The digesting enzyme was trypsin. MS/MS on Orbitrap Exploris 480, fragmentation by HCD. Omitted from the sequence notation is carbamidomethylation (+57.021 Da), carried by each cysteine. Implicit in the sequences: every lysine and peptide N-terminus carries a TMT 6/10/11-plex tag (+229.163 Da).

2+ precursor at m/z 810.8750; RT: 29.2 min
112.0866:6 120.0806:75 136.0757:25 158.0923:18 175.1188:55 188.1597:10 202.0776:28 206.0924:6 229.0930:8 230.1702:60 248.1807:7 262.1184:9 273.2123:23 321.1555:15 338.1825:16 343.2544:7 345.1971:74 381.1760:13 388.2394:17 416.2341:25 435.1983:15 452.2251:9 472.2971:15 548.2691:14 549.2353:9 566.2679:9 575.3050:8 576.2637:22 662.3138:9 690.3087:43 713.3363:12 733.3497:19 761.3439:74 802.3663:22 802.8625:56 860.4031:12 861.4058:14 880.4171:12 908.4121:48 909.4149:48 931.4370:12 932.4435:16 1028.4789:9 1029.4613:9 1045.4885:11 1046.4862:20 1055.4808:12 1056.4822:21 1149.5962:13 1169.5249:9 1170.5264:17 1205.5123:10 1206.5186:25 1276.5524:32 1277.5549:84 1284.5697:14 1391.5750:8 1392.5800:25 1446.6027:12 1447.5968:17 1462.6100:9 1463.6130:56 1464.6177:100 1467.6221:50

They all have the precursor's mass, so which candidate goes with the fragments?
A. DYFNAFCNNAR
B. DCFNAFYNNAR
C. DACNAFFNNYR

Option C.

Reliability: 0.99
Assignments:
112.0866 Imm-R-NH3
120.0806 Imm-F
136.0757 Imm-Y
158.0923 y1-NH3
175.1188 y1
229.0930 NN internal
230.1702 whole tag
262.1184 FN internal
321.1555 y2-NH3
338.1825 y2
345.1971 b1
388.2394 a2
416.2341 b2
435.1983 y3-NH3
452.2251 y3
548.2691 a3
566.2679 y4
576.2637 b3
662.3138 a4
690.3087 b4
713.3363 y5
733.3497 a5
761.3439 b5
802.3663 prec-NH3^2+
860.4031 y6
880.4171 a6
908.4121 b6
909.4149 b6 13C
931.4370 y7
1045.4885 y8
1055.4808 b7
1169.5249 b8
1205.5123 y9
1276.5524 y10